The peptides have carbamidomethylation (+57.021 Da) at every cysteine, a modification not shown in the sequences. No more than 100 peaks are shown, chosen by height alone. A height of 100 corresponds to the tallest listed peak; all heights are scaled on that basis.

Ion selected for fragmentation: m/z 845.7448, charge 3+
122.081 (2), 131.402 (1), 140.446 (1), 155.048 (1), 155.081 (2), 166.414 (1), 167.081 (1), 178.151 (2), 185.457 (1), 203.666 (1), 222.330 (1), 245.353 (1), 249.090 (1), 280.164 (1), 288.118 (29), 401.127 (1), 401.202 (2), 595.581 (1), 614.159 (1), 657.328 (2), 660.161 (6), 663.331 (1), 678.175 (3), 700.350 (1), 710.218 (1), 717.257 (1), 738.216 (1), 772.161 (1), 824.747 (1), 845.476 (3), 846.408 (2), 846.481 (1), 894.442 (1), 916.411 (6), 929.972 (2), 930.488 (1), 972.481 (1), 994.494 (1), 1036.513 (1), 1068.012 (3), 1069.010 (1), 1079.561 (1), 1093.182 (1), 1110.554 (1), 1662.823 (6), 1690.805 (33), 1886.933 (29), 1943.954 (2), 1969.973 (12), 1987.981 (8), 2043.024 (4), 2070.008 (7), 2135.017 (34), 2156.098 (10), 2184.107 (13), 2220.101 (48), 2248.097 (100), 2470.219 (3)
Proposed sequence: AASRSQAEDVRVEGSFPVTM[Oxidation]LPGD [strong, 90%]
Matched intensity: 83% | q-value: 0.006 | Source protein: Isocitrate dehydrogenase [NAD] subunit beta, mitochondrial (IDH3B, O43837) | Residues: 34-57
Peak identities:
- y3, 288.118
- y4, 401.202
- b9, 916.411
- b13(2+), 700.350
- b16, 1690.805
- b17(2+), 894.442
- b18, 1886.933
- b19, 1987.981
- b19(2+), 994.494
- b20, 2135.017
- b20(2+), 1068.012
- b21, 2248.097
- b19-18, 1969.973
- b21-64, 2184.107
- a16, 1662.823
- a21, 2220.101
- int. PG, 155.081
- int. TM[Oxidation], 249.090

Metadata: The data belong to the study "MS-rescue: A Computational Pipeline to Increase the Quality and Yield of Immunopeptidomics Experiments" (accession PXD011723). Taxon: Homo sapiens. Sample details: strain: Jurkat; material: cells; health: T-cell acute lymphoblastic leukemia; treatment: lysis with sodium deoxycholate; dose: 0.25% (w/v); extract: HLA class I immunoprecipitation (W6/32); fraction: pooled odd fractions. The workflow contained no protease digestion step. The experiment used Orbitrap Fusion Lumos as its mass spectrometer.